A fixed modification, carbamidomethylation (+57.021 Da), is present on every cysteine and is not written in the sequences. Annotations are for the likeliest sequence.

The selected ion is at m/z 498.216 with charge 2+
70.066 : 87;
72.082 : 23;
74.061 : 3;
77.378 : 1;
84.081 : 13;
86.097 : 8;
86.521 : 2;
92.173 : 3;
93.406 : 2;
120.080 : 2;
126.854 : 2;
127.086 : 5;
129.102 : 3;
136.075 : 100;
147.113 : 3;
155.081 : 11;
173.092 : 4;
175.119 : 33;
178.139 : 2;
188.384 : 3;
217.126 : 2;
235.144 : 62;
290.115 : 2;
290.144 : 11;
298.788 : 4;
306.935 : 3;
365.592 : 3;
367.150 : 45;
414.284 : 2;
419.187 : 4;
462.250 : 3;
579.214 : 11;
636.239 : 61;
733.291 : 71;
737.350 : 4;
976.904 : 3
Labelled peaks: 70.066: imm(P); 72.082: imm(V); 127.086: int(PG-CO); 136.075: imm(Y); 155.081: int(PG); 175.119: y1; 235.144: a2; 290.115: y4++; 290.144: y2; 367.150: y6++; 419.187: y3; 579.214: y4; 636.239: y5; 733.291: y6
Best candidate: YVPGCEDR
Confidence in the match: 99%
Also possible: n/a
PTMs: only the fixed ones
Molecular formula: C41H62N12O15S
Calculated mass: 994.4178 Da
Bonds covered: 6 of 7

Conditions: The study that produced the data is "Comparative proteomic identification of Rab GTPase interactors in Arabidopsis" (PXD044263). Taxon: Arabidopsis thaliana. Recorded for this sample: strain: Col-0; material: roots; treatment: naphthyl acetic acid; dose: 5 µM; time: 3 days after treatment (17 days growth); medium: 0.3x Murashige and Skoog, 1% sucrose, liquid; extract: anti-GFP co-immunoprecipitation of crosslinked microsomes. Protein cleavage by trypsin. Mass spectrometer used: Q Exactive.